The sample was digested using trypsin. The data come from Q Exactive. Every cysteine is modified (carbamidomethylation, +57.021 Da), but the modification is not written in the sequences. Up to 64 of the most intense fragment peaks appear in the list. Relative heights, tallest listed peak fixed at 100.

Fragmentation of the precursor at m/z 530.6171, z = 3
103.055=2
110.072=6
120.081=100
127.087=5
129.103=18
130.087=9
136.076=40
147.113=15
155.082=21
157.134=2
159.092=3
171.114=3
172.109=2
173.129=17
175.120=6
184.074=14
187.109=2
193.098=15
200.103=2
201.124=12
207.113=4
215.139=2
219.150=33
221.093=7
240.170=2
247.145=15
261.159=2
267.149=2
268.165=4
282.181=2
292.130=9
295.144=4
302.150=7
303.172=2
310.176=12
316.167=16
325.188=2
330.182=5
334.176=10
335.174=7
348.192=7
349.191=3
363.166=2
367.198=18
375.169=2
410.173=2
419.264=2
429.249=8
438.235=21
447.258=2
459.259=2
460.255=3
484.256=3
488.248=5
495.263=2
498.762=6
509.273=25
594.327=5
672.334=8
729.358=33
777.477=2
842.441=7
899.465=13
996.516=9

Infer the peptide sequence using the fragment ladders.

The precursor at m/z 530.6171 with charge 3+ has a neutral mass of 1588.829 Da.

y series (read from the C-terminus; start 19.018, water plus a proton):
y1 147.113: +128.095 = K
y2 310.176: +163.063 = Y
y3 367.198: +57.022 = G
y4 438.235: +71.037 = A
y5 509.273: +71.038 = A
y6 672.334: +163.061 = Y
y7 729.358: +57.024 = G
y8 842.441: +113.083 = L/I
y9 899.465: +57.024 = G
y10 996.516: +97.051 = P
Delta (MH+ - last y): 593.32 = a gap of unknown composition

Beginning at a proton (1.007), read the b ions from the N-terminus:
b2 247.145: +246.138 = perhaps F + V (order unknown)
b3 334.176: +87.031 = S
b4 447.258: +113.082 = L/I
b5 594.327: +147.069 = F

So far the sequence reads <246.138>SLFPGLGYAAGYK, with masses in place of the unread parts. L is written for L/I.

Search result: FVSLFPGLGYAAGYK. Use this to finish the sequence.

246.138: FV, 246.137 by calculation
The peptide's calculated mass is 1588.829 Da.

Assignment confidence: almost certain, 99%
Interpreted peaks: imm(F) at 120.081 | internal PG-CO at 127.087 | y1-H2O at 129.103 | y1-NH3 at 130.087 | imm(Y) at 136.076 | y1 at 147.113 | internal PG at 155.082 | internal GL at 171.114 | internal SL-CO at 173.129 | internal VS at 187.109 | internal GY-CO at 193.098 | internal AAG at 200.103 | internal SL at 201.124 | a2 at 219.150 | internal GY at 221.093 | b2 at 247.145 | internal LF at 261.159 | internal PGL at 268.165 | internal GYA at 292.130 | internal FPG at 302.150 | y2 at 310.176 | b3-H2O at 316.167 | internal PGLG at 325.188 | internal SLF-H2O at 330.182 | b3 at 334.176 | internal SLF at 348.192 | internal GYAA at 363.166 | y3 at 367.198 | a4 at 419.264 | b4-H2O at 429.249 | y4 at 438.235 | b4 at 447.258 | internal PGLGY at 488.248 | y10++ at 498.762 | y5 at 509.273 | b5 at 594.327 | y6 at 672.334 | y7 at 729.358 | y8 at 842.441 | y9 at 899.465 | y10 at 996.516